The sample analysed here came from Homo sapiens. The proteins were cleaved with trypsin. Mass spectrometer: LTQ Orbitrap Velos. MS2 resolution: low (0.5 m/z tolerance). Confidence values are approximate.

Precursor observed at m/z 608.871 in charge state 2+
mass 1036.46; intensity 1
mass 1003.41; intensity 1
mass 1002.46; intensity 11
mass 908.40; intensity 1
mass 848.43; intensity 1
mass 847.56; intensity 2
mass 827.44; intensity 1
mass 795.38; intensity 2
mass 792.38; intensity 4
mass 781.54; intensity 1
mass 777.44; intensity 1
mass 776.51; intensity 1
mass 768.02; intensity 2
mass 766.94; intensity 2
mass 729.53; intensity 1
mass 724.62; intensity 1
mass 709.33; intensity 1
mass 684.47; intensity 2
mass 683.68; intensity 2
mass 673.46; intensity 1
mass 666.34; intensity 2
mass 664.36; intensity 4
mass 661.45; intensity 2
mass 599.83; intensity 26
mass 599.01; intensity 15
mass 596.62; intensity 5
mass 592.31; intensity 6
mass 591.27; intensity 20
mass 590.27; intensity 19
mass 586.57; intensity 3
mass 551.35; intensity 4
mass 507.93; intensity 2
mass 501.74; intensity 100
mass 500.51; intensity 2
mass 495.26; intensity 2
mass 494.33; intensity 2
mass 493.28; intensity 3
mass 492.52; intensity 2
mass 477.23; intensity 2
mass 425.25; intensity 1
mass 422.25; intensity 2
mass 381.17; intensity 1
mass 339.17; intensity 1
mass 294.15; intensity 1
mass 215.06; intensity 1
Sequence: LTPLQLEIQR(+6.02)
Conf.: confident
Mods: a heavy SILAC label on R10
Elemental formula: C48[13C]6H95N15O16
Calculated mass: 1215.7283 Da
Protein: Cell cycle and apoptosis regulator protein 2 (CCAR2, Q8N163)
Species: Homo sapiens
Order taken from the database: L1-T2, P3-L4, I8-R10
Marked peaks: 422.25 [y3]; 551.35 [y4]; 664.36 [y5]; 792.38 [y6]; 1002.46 [y8]; 501.74 [y8²⁺]; 666.34 [b6]; 599.83 [prec-H2O²⁺]; 1003.41 [y8 13C]